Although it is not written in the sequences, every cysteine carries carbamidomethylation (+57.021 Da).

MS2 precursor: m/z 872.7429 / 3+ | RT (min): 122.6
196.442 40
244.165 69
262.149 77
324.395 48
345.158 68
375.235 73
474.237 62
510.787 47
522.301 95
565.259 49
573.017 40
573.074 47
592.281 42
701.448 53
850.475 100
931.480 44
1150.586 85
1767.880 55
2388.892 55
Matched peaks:
m/z 262.149: y(2) +SR
m/z 375.235: y(3) +I
m/z 522.301: y(4) +F
m/z 850.475: y(7) +SQI
m/z 1150.586: y(10) +GNE
m/z 345.158: b(3) +MVN
Possible peptides:
1. MVNISEQFGPTDM(+15.99)GNESQIFISR	moderate, 65%
2. M(+15.99)VNISEQFGPTDMGNESQIFISR	very low, 25%
Positional isomers that this scan does not fully resolve.
Protein: Rab GDP dissociation inhibitor (GDI2, A0A671WL85); Location: 377-399; Precursor neutral mass: 2615.207 Da

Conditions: Species of origin: Sparus aurata. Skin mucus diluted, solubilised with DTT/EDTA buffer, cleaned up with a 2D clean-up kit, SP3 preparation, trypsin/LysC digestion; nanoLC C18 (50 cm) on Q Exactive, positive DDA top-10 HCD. Proteins were proteolysed with trypsin. The mass spectrometer was Q Exactive.